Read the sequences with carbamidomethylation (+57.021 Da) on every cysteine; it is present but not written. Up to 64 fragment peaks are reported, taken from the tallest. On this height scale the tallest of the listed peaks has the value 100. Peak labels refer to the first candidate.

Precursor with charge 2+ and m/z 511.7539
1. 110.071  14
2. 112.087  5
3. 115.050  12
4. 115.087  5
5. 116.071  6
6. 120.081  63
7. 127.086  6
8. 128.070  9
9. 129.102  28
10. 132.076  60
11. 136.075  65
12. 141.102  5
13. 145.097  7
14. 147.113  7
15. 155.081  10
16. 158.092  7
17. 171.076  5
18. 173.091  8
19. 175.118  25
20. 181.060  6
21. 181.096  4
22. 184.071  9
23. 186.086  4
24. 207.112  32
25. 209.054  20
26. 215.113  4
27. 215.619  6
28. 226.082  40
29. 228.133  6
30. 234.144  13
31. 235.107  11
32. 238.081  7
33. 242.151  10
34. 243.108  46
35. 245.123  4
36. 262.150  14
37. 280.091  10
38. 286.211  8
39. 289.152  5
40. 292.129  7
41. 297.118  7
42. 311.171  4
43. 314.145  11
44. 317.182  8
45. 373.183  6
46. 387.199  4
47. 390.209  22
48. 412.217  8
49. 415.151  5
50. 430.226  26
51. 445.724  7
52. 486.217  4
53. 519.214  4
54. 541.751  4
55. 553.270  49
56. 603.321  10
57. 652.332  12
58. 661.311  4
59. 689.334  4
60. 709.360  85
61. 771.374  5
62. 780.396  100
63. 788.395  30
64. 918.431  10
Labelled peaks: 780.396 = y7+, 709.360 = y6+, 136.075 = imm Y, 553.270 = y4+, 243.108 = b2+, 226.082 = b2-NH3+, 175.118 = y1+, 390.209 = y3+, 262.150 = y2+, 652.332 = y5+, 314.145 = b3+, 297.118 = b3-NH3+, 445.724 = y8-H2O++, 158.092 = y1-NH3+, 292.129 = int. YQ, 228.133 = int. AGV, 373.183 = y3-NH3+, 112.087 = imm R-NH3, 245.123 = y2-NH3+, 215.113 = a2+
Peptide matches:
  NQAGVYQSR | 99%
Modified residues: none | Molecular formula: C42H67N15O15 | Monoisotopic mass: 1021.4941 Da | Precursor mass error: -0.8 ppm | Bond coverage: 7 of 8 | Neutral mass: 1021.493 Da

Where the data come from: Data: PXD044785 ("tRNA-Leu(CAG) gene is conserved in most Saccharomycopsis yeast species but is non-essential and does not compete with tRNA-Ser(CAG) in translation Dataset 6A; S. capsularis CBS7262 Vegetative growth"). The sample was obtained from Saccharomycopsis capsularis. The study asks whether the conserved tRNA-Leu(CAG) gene in Saccharomycopsis yeasts causes CUG codons to be translated as leucine, particularly during sporulation. This dataset profiles the proteome of vegetatively grown S. capsularis CBS7262. One sample was analysed as a fractionated digest and as a whole cell lysate, to check CUG codon translation by mass spectrometry. Sample conditions: strain: CBS7262; material: cells; time: vegetative growth, 3 days; medium: YPD agar. The proteins were cleaved with trypsin. Instrument | Q Exactive. Peaks come from MaxQuant's processed lists, in which most multiply charged fragments are given as 1+.